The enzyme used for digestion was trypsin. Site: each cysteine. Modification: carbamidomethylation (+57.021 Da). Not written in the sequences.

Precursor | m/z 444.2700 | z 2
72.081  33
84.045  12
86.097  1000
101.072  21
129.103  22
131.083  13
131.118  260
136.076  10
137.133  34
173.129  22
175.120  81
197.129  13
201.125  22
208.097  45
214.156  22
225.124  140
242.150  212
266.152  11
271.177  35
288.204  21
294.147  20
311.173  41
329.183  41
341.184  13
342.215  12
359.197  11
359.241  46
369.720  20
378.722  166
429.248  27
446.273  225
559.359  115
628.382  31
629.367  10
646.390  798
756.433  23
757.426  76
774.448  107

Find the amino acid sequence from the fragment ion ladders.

Given a precursor m/z of 444.2700 and a charge of 2+, the neutral mass equals 886.525 Da.

Stepping through the y ions from the C-terminus, beginning from water plus a proton (19.018):
y1 175.120: +156.102 = R
y2 288.204: +113.084 = L/I
y3 359.241: +71.037 = A
y4 446.273: +87.032 = S
y5 559.359: +113.086 = L/I
y6 646.390: +87.031 = S
y7 774.448: +128.058 = Q
Last y -> MH+ (whole peptide): 113.08 = L/I

b series, read from the N-terminus, starting from a proton (1.007):
b2 242.150: +241.143 = possibly L/I + Q (order not shown)
b3 329.183: +87.033 = S

Spectrum assigned to IQSISALR (calc. 886.524 Da). The ladders do not distinguish L from I.

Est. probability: 99%
Matched peaks: 86.10 imm. L/I | 646.39 y6 | 446.27 y4 | 242.15 b2 | 378.72 y7-H2O++ | 225.12 b2-NH3 | 559.36 y5 | 774.45 y7 | 175.12 y1 | 757.43 y7-NH3 | 359.24 y3 | 311.17 b3-H2O | 329.18 b3 | 271.18 y2-NH3 | 628.38 y6-H2O | 429.25 y4-NH3 | 756.43 y7-H2O | 214.16 a2 | 173.13 int(SI-CO) | 201.13 int(SI) | 101.07 imm. Q | 288.20 y2 | 84.05 imm. Q-NH3 | 342.22 y3-NH3 | 629.37 y6-NH3